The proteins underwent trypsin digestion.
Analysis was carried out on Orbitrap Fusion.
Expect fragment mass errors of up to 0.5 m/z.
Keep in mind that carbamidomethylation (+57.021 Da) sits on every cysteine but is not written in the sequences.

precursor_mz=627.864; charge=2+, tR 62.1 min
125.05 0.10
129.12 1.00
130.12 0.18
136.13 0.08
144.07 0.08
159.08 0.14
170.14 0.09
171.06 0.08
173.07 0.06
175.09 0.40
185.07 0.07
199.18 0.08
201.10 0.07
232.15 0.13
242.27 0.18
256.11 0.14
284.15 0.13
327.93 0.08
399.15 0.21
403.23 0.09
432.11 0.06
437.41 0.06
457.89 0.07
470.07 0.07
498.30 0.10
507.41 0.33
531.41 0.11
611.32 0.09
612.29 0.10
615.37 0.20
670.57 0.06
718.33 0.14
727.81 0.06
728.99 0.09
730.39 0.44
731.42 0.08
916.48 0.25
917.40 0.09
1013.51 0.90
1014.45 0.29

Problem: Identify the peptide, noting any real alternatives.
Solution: LKPWDVIVER
Chance of being right: 0.99
Close rivals: n/a

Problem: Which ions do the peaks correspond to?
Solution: 159.08 immonium W; 175.09 y1; 242.27 b2; 403.23 y3; 498.30 y4-H2O or y8-H2O^2; 507.41 y8^2; 612.29 a5; 615.37 y5; 730.39 y6; 731.42 y6 iso1; 916.48 y7; 917.40 y7 iso1; 1013.51 y8; 1014.45 y8 iso1

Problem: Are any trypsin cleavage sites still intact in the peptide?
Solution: Missed sites: 0.

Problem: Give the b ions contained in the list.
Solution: b2.